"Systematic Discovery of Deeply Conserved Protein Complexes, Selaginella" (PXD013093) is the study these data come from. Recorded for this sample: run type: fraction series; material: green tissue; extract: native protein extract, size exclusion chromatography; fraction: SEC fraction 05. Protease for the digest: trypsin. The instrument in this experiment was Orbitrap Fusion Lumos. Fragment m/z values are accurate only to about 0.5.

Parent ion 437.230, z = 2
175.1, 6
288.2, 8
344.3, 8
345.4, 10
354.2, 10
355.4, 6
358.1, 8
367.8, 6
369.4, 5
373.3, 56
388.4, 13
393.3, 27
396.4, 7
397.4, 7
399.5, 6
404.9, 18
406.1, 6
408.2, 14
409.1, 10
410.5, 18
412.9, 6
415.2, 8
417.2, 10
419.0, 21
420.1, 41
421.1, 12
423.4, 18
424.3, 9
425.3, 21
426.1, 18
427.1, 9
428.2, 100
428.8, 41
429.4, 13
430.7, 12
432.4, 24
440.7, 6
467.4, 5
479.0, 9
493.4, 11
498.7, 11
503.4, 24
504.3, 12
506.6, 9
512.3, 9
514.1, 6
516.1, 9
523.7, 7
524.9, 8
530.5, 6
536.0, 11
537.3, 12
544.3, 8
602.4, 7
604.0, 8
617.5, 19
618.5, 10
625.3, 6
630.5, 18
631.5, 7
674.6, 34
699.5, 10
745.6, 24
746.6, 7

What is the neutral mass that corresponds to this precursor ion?
872.445 Da. Working: subtract the proton mass 1.00728 from the m/z, then multiply by 2.

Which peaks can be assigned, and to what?
y1 (175.1), y2 (288.2), y3 (345.4), y4 (432.4), y5 (503.4), y6 (617.5), y7 (674.6), y8 (745.6), y8^2 (373.3), b9 (699.5), b6-NH3 (425.3), b7-NH3 (512.3), p-H2O^2 (428.2), y6 M+1 (618.5), y8 M+1 (746.6)

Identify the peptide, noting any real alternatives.
GAAGNASGLR
Certainty: very high

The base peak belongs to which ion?
The annotation at m/z 428.2 is p-H2O^2, which stands for the whole peptide after loss of water.

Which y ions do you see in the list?
y1, y2, y3, y4, y5, y6, y7 and y8.

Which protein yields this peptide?
Protein transport protein Sec61 subunit beta (SELMODRAFT_93776, D8RHE6), residues 28 to 37 (other genes whose proteins hold it: 1).

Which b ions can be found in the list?
b9.